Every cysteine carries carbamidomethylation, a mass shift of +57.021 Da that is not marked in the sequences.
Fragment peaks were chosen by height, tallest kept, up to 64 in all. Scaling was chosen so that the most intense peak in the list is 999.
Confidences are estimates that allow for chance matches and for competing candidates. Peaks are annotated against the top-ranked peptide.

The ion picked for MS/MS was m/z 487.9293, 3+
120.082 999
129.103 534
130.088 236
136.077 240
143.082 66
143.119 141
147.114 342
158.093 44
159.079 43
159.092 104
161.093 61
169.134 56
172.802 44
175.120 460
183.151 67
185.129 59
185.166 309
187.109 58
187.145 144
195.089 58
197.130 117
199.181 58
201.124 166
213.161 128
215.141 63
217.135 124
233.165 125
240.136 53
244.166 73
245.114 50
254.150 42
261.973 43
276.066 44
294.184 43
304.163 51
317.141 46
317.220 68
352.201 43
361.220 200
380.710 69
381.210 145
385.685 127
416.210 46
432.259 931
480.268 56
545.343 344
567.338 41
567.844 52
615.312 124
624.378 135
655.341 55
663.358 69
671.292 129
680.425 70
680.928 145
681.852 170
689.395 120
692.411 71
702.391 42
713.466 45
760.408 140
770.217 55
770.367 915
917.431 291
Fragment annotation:
m/z 175.120: y(1)
m/z 361.220: y(3)
m/z 432.259: y(4)
m/z 545.343: y(5)
m/z 692.411: y(6)
m/z 681.852: y(12)²⁺
m/z 416.210: b(3)
m/z 655.341: b(6)
m/z 770.367: b(7)
m/z 385.685: b(7)²⁺
m/z 917.431: b(8)
m/z 158.093: y(1)-NH3
m/z 143.082: int AA
m/z 159.079: int AS
m/z 185.129: int LA
m/z 187.109: int SV
m/z 240.136: int PAA
m/z 317.141: int CR
m/z 615.312: int PAADFL
m/z 120.082: immonium F
Possible identities: {"VCRPAADFLASVR": "99%"}
Chemical formula: C63H104N20O18S
Matched intensity: 51%
Backbone bonds with an ion: 8 of 12
Neutral mass: 1460.766 Da
Residues the ladder does not order: C2-R3, P4-A6, S11-V12

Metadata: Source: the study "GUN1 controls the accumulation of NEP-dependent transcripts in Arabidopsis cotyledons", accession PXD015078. Organism: Arabidopsis thaliana. Sample details: strain: Col-0; genotype: wild type; material: seedlings (cotyledons); treatment: lincomycin; time: 6 days after sowing; extract: soluble protein fraction. enzyme=trypsin. MS used: Q Exactive.